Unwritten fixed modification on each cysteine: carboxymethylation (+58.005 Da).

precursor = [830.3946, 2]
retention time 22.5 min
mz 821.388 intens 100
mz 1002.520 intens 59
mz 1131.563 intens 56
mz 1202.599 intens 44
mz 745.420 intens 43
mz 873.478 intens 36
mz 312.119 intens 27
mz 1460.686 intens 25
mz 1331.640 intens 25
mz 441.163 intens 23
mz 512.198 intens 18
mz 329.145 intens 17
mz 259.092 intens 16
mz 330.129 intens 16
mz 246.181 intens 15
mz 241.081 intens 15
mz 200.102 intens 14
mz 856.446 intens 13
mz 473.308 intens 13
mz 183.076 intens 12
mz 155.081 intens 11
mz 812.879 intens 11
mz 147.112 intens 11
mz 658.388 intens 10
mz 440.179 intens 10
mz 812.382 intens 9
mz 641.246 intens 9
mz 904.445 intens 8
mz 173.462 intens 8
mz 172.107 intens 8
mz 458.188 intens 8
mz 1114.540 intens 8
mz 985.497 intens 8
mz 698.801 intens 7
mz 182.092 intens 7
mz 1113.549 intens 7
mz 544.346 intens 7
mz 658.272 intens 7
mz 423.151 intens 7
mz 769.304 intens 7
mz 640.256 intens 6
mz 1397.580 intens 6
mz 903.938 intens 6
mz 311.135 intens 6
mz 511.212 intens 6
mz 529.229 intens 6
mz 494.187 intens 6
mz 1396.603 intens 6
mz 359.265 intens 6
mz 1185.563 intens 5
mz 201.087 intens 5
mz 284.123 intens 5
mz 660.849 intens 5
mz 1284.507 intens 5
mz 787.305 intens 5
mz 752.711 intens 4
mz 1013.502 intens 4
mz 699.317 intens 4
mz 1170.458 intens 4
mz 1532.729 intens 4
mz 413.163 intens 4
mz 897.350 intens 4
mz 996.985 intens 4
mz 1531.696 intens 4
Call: QAEEAEEQSNANLVK
Estimated probability: 0.99
Mods: none | Chemical formula: C67H110N20O29 | Calculated monoisotopic mass: 1658.7748 Da | Backbone bonds with an ion: 13 of 14 | Protein: Myosin-8 (MYH8, A0A8D1Q7A9) | Position in protein: 1886-1900 | Species: Sus scrofa | Residues whose order the peaks leave open: Q1-A2
Peak annotations: 147.112 [y1+ +K]; 246.181 [y2+ +V]; 359.265 [y3+ +L]; 473.308 [y4+ +N]; 544.346 [y5+ +A]; 658.388 [y6+ +N]; 745.420 [y7+ +S]; 873.478 [y8+ +Q]; 1002.520 [y9+ +E]; 1131.563 [y10+ +E]; 1202.599 [y11+ +A]; 1331.640 [y12+ +E]; 1460.686 [y13+ +E]; 200.102 [b2+ +QA]; 329.145 [b3+ +E]; 458.188 [b4+ +E]; 529.229 [b5+ +A]; 658.272 [b6+ +E]; 787.305 [b7+ +E]; 856.446 [y8-NH3+]; 985.497 [y9-NH3+]; 1113.549 [y10-H2O+]; 1114.540 [y10-NH3+]; 1185.563 [y11-NH3+]; 182.092 [b2-H2O+]; 183.076 [b2-NH3+]; 311.135 [b3-H2O+]; 312.119 [b3-NH3+]; 440.179 [b4-H2O+]; 441.163 [b4-NH3+]; 511.212 [b5-H2O+]; 512.198 [b5-NH3+]; 640.256 [b6-H2O+]; 641.246 [b6-NH3+]; 769.304 [b7-H2O+]; 897.350 [b8-H2O+]; 1170.458 [b11-NH3+]; 1284.507 [b12-NH3+]; 1396.603 [b13-H2O+]; 1397.580 [b13-NH3+]; 172.107 [a2+]; 821.388 [precursor-H2O++]; 201.087 [int. AE]; 241.081 [int. EE-H2O]; 259.092 [int. EE]; 330.129 [int. AEE]

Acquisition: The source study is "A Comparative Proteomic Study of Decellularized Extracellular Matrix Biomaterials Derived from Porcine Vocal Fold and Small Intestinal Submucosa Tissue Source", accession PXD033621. Sample: Sus scrofa. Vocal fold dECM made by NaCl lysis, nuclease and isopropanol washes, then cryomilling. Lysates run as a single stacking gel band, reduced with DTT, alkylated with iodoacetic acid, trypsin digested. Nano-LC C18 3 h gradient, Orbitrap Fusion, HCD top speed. The peptides result from digestion with trypsin. These spectra were measured on Orbitrap Fusion.